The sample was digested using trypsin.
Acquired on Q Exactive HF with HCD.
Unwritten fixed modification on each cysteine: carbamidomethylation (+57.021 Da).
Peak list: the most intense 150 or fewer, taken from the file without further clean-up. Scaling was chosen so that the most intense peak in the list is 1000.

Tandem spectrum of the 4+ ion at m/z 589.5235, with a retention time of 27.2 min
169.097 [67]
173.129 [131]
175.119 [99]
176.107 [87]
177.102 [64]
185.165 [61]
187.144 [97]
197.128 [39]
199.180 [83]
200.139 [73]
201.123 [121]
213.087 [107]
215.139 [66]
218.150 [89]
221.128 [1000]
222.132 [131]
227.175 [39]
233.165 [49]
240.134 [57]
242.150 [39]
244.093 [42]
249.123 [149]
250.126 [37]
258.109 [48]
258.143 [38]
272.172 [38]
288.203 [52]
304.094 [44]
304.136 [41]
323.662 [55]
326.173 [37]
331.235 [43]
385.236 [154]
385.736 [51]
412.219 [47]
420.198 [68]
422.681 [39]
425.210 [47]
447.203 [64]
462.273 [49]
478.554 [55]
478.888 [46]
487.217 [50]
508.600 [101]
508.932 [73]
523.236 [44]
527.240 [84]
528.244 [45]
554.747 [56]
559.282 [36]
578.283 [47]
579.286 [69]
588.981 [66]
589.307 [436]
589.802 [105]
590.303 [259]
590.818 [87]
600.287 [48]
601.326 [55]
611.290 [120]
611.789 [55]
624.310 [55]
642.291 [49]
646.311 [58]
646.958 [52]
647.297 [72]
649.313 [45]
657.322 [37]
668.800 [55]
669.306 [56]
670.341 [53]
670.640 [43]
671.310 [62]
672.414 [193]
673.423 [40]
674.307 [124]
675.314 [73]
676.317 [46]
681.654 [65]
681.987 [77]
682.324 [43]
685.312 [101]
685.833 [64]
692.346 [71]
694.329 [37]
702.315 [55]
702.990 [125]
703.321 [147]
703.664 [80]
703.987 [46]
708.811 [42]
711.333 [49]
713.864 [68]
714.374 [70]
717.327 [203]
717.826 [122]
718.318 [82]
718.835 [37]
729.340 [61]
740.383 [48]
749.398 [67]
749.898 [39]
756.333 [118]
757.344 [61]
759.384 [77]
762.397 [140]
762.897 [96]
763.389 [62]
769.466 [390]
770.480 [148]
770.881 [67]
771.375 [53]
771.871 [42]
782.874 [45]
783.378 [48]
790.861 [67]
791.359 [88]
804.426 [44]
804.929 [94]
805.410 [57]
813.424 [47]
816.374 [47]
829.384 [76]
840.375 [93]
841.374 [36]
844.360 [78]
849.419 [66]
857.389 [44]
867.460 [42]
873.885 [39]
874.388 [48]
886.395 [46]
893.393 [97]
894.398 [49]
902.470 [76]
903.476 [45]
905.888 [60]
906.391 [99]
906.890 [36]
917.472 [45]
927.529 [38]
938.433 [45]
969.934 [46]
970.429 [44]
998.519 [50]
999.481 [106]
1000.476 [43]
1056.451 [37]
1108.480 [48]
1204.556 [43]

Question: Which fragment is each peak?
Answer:
218.150 y2 +AK
642.291 y5 +NYM[Oxidation]
756.333 y6 +N
893.393 y7 +H
447.203 y7^2
1108.480 y9 +SQ
554.747 y9^2
611.290 y10^2 +L
668.800 y11^2 +D
717.327 y12^2 +P
478.554 y12^3
790.861 y13^2 +F
905.888 y15^2 +DD
969.934 y16^2 +K
646.958 y16^3
670.640 y17^3 +A
702.990 y18^3 +P
249.123 b2 +TF
857.389 b15^2
200.139 y2-H2O
201.123 y2-NH3
579.286 y10-CH4SO^2
708.811 y12-NH3^2
873.885 y15-CH4SO^2
221.128 a2
326.173 internal PDL
412.219 internal PAKD
222.132 a2 M+1
250.126 b2 M+1
478.888 y12^3 M+1
611.789 y10^2 M+1
647.297 y16^3 M+1
669.306 y11^2 M+1
703.321 y18^3 M+1
717.826 y12^2 M+1
791.359 y13^2 M+1
874.388 y15-CH4SO^2 M+1
894.398 y7 M+1
906.391 y15^2 M+1
906.890 y15^2 M+2
970.429 y16^2 M+1

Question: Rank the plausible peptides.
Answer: TFPAKDDFPDLSQHNNYM[Oxidation]AK
Certainty: secure, 99%
Alternative assignments: nothing close